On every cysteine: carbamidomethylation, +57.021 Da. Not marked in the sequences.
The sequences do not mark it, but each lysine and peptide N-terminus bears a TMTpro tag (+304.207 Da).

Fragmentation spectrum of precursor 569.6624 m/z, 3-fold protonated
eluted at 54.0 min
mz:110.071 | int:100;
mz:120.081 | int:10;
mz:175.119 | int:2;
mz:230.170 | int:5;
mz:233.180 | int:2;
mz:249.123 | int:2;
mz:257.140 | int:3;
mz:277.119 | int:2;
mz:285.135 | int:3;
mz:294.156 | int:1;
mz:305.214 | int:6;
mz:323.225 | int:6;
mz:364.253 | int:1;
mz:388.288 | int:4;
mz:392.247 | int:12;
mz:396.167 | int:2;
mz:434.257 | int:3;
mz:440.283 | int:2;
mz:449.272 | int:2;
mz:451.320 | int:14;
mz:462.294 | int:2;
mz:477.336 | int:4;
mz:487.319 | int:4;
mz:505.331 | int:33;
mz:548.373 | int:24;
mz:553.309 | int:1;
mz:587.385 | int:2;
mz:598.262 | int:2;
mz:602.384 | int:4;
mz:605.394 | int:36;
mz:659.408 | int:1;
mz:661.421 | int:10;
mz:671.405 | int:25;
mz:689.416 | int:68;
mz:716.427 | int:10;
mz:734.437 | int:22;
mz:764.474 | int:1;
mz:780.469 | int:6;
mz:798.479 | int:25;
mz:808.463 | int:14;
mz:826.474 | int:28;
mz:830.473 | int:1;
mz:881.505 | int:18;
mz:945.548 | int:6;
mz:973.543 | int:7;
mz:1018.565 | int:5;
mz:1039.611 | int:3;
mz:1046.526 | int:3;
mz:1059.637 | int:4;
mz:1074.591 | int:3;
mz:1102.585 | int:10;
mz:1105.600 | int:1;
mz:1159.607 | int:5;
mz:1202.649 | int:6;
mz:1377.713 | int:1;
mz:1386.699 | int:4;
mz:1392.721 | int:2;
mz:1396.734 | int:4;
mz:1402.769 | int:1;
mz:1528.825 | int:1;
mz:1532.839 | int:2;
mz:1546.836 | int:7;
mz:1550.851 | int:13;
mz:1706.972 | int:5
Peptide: SLPSHFEGPK
Match probability: 0.99
Modifications: only the fixed ones
Elemental formula: C66[13C]14H125N15[15N]4O21
Calculated monoisotopic mass: 1705.9649 Da
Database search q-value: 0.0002
Protein match: Serine/threonine-protein kinase LMTK2 (Lmtk2, D3ZBH5)
Protein positions: 1375-1384
Measured neutral mass: 1705.965 Da
What each peak is:
110.071 → immonium H
689.416 → b4
605.394 → y3
505.331 → b2
826.474 → b5
798.479 → a5
671.405 → b4-H2O
548.373 → y2
734.437 → y4
881.505 → y5
808.463 → b5-H2O
451.320 → y1
392.247 → b1
120.081 → immonium F
716.427 → y4-H2O
661.421 → a4
1102.585 → b7
973.543 → b6
305.214 → cleaved tag
1202.649 → y8
945.548 → a6
1018.565 → y6
1706.972 → precursor
1159.607 → b8
602.384 → b3
477.336 → a2
487.319 → b2-H2O
285.135 → internal HF
1074.591 → a7
257.140 → internal HF-CO
249.123 → internal FE-CO
598.262 → internal PSHFE
587.385 → y3-H2O
277.119 → internal FE
1105.600 → y7
364.253 → a1

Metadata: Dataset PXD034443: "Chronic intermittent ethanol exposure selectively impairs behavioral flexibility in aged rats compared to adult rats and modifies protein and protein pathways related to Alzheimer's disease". Species sampled: Rattus norvegicus. Recorded for this sample: material: hippocampus; time: young adult (8 weeks old at start); tmt mix: ethanol gavage and water gavage rats; fraction: 6. Proteolytic enzyme: trypsin. Instrument for these spectra: Q Exactive HF.